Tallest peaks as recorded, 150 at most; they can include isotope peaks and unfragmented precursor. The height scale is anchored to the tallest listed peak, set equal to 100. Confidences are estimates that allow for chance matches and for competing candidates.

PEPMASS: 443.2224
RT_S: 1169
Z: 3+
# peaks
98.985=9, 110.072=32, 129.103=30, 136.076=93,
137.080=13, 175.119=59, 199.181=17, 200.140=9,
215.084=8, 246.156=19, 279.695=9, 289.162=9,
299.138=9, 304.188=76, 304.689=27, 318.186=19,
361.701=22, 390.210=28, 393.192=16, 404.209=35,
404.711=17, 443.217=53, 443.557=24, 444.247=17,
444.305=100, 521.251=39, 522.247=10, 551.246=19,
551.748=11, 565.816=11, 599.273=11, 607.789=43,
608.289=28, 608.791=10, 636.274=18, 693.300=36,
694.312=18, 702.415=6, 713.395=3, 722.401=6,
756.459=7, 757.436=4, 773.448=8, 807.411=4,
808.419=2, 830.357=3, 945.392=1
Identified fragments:
| m/z | ion |
|---|---|
| 175.119 | y1 |
| 289.162 | y2 |
| 390.210 | y3 |
| 521.251 | y4 |
| 636.274 | y5 |
| 693.300 | y6 |
| 830.357 | y7 |
| 945.392 | y8 |
| 551.246 | y9^2 |
| 607.789 | y10^2 |
| 318.186 | b5^2 |
| 807.411 | b7 |
| 404.209 | b7^2 |
| 599.273 | y10-NH3^2 |
| 199.181 | a2 |
| 110.072 | immonium H |
| 404.711 | b7^2 M+1 |
| 551.748 | y9^2 M+1 |
| 608.289 | y10^2 M+1 |
| 608.791 | y10^2 M+2 |
| 808.419 | b7 M+1 |
Candidate peptides: {"IIRDHGDMTNR": "99%"}
Modified residues: none | Calculated mass: 1326.6463 Da | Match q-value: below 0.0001 | Source protein: Pre-mRNA-processing-splicing factor 8 (Prpf8, Q99PV0) | Protein's organism: Mus musculus | Observed mass: 1326.645 Da | Residues the ladder does not order: none

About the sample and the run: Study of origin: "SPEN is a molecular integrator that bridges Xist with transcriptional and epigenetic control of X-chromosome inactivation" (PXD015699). The specimen is from Mus musculus. Experimental condition: material: nuclear extract; extract: GFP-trap immunoprecipitate. Protease used: trypsin. Fragmentation by HCD; spectra measured on Q Exactive HF-X.